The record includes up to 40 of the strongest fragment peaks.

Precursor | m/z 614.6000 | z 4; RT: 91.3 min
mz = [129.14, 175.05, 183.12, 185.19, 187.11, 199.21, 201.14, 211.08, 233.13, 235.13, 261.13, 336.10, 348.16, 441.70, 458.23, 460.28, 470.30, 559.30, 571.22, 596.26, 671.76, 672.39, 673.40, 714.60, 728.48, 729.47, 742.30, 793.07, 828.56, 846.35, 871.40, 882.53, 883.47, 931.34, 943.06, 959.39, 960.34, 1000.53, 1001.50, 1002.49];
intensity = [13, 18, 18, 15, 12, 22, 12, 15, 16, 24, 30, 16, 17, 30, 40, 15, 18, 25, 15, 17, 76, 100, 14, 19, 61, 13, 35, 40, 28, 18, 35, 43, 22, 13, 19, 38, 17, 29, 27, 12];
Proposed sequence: RYGNRGLALLDLIEEGNLGLIR (confidence 0.90)
PTMs: none | Formula: C108H183N33O32 | Calculated mass: 2454.3707 Da | Precursor error: +0.1 ppm | Cleavages seen: 7 of 21 | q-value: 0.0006 | Neutral mass: 2454.371 Da | Order not shown by the fragments: R1-I13, G16-N17
Marked peaks: 129.14 (a1), 175.05 (y1), 201.14 (y3++), 458.23 (y4), 571.22 (y5), 671.76 (b12++ or y12++), 728.48 (b13++), 742.30 (y7), 793.07 (b14++), 871.40 (y8), 943.06 (b17++), 1000.53 (y9)

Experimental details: Proteolysis was carried out with trypsin. The fragmentation method was HCD, and the measurements were made on Orbitrap Fusion. Fragment m/z values are accurate only to about 0.5.